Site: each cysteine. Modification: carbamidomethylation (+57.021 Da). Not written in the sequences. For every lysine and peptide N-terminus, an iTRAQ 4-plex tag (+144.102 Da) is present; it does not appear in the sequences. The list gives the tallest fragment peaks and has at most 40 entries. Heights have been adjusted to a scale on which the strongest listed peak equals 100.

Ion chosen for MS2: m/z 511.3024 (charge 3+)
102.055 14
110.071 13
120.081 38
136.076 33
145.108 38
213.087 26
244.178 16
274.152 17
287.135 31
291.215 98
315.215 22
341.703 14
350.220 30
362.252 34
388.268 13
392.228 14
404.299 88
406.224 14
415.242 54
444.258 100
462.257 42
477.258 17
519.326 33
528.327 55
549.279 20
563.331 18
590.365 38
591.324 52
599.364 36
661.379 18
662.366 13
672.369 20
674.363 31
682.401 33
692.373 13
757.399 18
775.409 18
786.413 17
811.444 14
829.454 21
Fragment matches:
m/z 291.215: y1 +K
m/z 404.299: y2 +I
m/z 519.326: y3 +D
m/z 590.365: y4 +A
m/z 415.242: b3 +AAQ
m/z 528.327: b4 +L
m/z 599.364: b5 +A
m/z 829.454: b7 +TE
m/z 682.401: b6-H2O
m/z 811.444: b7-H2O
m/z 102.055: immonium E
m/z 145.108: cleaved tag
Proposed peptides:
1. AAQLATEIADIK, 99%
Mods: only the fixed ones
Calculated mass: 1530.8861 Da
Share of listed intensity explained: 42%
Bond coverage: 8 of 11
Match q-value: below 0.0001
Measured neutral mass: 1530.885 Da

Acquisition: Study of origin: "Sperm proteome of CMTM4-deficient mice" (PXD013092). Sample origin: Mus musculus. Sample conditions: material: sperm; itraq mix: Cmtm4 knockout and wild type. enzyme=trypsin. Instrument for these spectra: Q Exactive.